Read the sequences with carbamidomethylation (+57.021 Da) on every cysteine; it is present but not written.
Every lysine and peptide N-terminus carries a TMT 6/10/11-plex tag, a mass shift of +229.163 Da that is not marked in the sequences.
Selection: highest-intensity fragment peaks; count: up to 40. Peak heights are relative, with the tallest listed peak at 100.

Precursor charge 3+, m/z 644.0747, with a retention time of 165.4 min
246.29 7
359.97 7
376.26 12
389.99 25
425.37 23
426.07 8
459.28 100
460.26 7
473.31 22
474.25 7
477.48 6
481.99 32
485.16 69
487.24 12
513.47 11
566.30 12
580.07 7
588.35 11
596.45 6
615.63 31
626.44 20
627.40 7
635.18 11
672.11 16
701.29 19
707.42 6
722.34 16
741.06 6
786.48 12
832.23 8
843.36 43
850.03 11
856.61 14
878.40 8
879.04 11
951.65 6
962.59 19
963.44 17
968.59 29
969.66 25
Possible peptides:
#1 GLLPPAALPAVLTQLAR 99%
Elemental formula: C87[13C]4H157N22[15N]O22
Theoretical neutral mass: 1929.1978 Da
Precursor error: +2.3 ppm
Backbone bonds with an ion: 12 of 16
Source protein: E3 ubiquitin-protein ligase listerin (PAPYR_2249, A0ABQ8UU07)
Residues: 965-981
Taxon: Paratrimastix pyriformis
Neutral mass: 1929.202 Da
Residues whose order the peaks leave open: G1-L3, P9-A10
Peaks accounted for: 246.29 y(2), 487.24 y(4), 588.35 y(5), 701.29 y(6), 968.59 y(9), 513.47 b(3), 707.42 b(5), 389.99 b(6)^2, 425.37 b(7)^2, 962.59 b(8), 481.99 b(8)^2, 566.30 b(10)^2, 615.63 b(11)^2, 672.11 b(12)^2, 722.34 b(13)^2, 786.48 b(14)^2, 843.36 b(15)^2, 879.04 b(16)^2, 485.16 y(9)^2 or a(3)

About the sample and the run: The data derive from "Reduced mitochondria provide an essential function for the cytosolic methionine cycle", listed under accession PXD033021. Species sampled: Paratrimastix pyriformis. Digestion protease: trypsin. Run on Orbitrap Fusion, fragmented with CID. Low-resolution MS/MS; allow 0.5 m/z on fragment masses.